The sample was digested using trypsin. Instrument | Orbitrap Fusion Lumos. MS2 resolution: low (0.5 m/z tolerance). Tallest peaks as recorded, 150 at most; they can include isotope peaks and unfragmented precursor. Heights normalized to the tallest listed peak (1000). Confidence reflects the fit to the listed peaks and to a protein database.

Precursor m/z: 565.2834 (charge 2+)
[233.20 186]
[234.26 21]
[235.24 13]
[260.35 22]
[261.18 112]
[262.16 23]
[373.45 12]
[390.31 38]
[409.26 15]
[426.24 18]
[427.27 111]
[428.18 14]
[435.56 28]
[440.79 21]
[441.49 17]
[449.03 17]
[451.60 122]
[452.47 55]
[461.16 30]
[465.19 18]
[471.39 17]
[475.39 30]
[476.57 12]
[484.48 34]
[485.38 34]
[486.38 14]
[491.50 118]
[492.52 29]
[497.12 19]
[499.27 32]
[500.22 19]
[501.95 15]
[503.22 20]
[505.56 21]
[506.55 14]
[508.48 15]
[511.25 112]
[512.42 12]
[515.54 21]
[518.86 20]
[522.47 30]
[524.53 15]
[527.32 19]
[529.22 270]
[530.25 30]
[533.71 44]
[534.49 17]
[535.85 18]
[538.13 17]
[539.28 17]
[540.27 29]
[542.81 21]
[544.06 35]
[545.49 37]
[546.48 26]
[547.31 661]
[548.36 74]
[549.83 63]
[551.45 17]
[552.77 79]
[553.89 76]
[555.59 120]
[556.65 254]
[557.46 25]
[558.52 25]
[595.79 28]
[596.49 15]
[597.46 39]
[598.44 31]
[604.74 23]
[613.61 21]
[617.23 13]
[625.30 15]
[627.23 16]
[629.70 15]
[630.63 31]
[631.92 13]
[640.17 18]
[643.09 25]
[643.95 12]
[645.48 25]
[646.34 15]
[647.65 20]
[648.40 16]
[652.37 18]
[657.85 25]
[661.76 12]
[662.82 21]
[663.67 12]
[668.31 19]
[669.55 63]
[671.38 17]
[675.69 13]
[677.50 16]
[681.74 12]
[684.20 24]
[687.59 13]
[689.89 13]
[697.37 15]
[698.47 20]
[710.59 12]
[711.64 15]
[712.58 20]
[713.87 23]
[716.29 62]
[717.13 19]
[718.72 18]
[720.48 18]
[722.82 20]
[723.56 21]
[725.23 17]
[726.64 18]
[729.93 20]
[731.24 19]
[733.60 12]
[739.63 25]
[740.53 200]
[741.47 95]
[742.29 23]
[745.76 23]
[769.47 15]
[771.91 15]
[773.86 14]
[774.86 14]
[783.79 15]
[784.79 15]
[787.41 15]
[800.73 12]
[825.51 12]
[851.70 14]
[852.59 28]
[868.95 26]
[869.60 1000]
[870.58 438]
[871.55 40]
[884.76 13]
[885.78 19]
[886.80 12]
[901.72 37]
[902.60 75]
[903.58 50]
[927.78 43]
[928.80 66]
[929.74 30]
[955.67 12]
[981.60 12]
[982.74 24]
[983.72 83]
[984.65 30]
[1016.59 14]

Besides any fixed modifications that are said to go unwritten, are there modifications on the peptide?
Yes, the following: oxidation on M5.

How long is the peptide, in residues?
Residue count: 9.

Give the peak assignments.
260.35 y2 +IK, 522.47 y4 +DF, 669.55 y5 +M[Oxidation], 740.53 y6 +A, 869.60 y7 +E, 982.74 y8 +I, 390.31 b3 +FIE, 983.72 b8, 233.20 a2, 556.65 parent-H2O^2, 741.47 y6 isotope, 984.65 b8 isotope

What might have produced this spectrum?
1. FIEAM[Oxidation]DFIK (prob. 0.99)